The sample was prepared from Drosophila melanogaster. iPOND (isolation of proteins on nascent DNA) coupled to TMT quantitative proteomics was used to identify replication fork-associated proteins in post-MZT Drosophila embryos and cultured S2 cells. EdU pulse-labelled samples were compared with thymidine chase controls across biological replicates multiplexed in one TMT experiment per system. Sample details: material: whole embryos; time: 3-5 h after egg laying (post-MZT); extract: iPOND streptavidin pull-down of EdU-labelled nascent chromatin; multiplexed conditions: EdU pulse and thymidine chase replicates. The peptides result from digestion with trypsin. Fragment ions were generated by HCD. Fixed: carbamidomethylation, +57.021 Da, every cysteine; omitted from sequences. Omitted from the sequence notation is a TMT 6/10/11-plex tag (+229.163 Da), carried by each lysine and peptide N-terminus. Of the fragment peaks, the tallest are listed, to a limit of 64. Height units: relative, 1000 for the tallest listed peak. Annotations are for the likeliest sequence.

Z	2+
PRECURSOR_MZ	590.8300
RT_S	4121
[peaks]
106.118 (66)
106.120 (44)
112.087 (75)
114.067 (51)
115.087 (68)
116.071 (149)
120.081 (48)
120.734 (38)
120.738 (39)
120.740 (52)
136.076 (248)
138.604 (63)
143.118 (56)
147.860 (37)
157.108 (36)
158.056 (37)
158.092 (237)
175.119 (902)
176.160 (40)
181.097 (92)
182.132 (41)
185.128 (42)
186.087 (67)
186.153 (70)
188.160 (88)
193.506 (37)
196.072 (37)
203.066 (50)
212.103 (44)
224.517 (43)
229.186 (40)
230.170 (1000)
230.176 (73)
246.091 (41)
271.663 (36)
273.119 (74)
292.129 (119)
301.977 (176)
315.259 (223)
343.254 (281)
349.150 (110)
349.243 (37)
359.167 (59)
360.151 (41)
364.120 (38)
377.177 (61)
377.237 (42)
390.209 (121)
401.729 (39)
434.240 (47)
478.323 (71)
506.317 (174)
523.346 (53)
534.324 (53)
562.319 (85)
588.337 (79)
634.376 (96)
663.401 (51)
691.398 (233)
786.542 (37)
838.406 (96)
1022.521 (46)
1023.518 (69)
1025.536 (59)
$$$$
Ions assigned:
y1	175.12
y3	377.18
y7	838.41
b1	343.25
b2	506.32
b3	634.38
b4	691.40
y1-H2O	157.11
y1-NH3	158.09
y2-NH3	273.12
y3-H2O	359.17
y3-NH3	360.15
a1	315.26
a2	478.32
a4	663.40
internal-QG	186.09
internal-SD	203.07
internal-YQ	292.13
internal-YQG	349.15
imm. R-NH3	112.09
imm. Y	136.08
cleaved tag	230.17
Top hit: LYQGLSDR
ID confidence: very strong
Monoisotopic mass: 1179.6451 Da; Mass error: +0.3 ppm; Explained intensity: 64%; Bond coverage: 6 of 7; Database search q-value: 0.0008; Precursor neutral mass: 1179.645 Da; Order not fixed by the main ion series: S6-D7